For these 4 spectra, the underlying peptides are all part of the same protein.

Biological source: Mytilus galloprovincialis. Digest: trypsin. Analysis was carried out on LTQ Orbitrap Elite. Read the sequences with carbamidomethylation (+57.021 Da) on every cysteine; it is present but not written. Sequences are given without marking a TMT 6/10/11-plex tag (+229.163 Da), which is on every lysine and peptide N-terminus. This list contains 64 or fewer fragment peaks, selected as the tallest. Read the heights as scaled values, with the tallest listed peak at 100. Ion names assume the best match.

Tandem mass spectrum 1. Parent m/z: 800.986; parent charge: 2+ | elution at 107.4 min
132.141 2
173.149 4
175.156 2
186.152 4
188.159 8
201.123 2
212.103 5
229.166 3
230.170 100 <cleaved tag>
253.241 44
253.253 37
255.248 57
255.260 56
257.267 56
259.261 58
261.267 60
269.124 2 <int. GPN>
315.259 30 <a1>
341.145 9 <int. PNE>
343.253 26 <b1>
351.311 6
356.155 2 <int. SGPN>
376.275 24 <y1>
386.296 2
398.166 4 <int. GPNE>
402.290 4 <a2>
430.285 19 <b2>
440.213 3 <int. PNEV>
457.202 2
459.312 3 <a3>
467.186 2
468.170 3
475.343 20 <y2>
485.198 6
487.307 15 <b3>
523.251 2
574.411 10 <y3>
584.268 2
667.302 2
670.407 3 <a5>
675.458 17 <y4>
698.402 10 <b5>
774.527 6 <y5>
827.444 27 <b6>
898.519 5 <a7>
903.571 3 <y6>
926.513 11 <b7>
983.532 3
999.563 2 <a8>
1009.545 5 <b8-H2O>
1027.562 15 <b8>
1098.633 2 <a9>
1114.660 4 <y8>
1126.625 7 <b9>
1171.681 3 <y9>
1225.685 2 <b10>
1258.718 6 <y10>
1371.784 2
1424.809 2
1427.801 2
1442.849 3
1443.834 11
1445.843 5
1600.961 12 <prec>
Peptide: ISGPNEVTVVK, very strong, 99%

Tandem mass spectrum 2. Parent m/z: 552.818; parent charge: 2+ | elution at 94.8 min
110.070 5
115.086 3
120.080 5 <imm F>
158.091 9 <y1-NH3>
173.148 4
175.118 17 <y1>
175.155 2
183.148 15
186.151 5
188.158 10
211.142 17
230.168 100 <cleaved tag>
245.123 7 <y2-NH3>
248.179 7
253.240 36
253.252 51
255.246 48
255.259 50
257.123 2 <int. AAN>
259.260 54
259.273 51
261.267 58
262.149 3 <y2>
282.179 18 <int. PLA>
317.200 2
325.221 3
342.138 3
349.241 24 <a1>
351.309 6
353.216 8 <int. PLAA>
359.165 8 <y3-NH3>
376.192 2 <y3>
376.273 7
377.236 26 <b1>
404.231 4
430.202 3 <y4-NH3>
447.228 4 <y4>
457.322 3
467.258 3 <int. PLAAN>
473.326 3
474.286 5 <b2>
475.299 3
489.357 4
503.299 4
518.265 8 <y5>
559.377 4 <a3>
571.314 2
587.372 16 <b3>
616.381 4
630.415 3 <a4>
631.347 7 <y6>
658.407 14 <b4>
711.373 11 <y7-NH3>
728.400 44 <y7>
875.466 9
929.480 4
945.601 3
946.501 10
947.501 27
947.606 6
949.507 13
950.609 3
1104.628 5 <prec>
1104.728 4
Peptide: FPLAANSR, very strong, 99%

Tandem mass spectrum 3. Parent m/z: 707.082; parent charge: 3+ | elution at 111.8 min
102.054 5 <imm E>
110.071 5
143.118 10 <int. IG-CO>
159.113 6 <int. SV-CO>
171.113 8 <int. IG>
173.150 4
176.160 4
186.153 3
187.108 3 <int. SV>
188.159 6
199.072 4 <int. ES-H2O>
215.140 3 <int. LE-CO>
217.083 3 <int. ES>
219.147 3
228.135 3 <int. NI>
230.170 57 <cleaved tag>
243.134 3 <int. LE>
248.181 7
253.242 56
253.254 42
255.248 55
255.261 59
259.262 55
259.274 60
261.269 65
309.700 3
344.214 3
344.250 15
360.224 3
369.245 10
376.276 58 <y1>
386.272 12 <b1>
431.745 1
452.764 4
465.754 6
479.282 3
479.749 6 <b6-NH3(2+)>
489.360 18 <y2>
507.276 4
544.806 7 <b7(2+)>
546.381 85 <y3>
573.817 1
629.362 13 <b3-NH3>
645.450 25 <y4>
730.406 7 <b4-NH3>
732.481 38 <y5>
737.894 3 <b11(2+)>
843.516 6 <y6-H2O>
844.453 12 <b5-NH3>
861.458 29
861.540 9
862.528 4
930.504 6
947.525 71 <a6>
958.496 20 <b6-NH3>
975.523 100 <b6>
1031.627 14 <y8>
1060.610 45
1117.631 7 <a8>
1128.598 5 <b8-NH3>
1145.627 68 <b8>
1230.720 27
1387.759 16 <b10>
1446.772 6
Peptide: RPYTNNIGLESVGLK, very strong, 99%

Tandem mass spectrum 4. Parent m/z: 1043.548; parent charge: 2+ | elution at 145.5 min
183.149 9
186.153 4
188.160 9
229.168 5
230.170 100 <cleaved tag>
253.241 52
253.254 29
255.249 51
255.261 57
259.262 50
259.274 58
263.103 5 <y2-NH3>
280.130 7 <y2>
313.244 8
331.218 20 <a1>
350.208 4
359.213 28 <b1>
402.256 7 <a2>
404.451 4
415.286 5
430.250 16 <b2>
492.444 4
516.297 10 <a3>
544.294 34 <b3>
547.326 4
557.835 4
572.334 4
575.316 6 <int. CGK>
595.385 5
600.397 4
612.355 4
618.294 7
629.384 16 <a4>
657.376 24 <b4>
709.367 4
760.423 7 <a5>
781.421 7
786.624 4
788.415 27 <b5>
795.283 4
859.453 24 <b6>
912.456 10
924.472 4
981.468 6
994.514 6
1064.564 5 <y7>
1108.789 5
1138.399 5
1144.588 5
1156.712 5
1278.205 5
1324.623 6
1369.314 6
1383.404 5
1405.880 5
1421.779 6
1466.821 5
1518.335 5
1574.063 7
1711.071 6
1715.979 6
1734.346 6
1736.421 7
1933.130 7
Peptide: EANLMAYCGKPINF, very strong, 99%

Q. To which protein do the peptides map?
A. Dihydrolipoyl dehydrogenase (MGAL_10B044191, A0A8B6DQH5).

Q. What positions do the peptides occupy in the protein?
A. ISGPNEVTVVK (152-162), RPYTNNIGLESVGLK (311-325), FPLAANSR (416-423), EANLMAYCGKPINF (491-504).

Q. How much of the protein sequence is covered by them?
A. The peptides include 48 of the 504 residues of the protein (10%).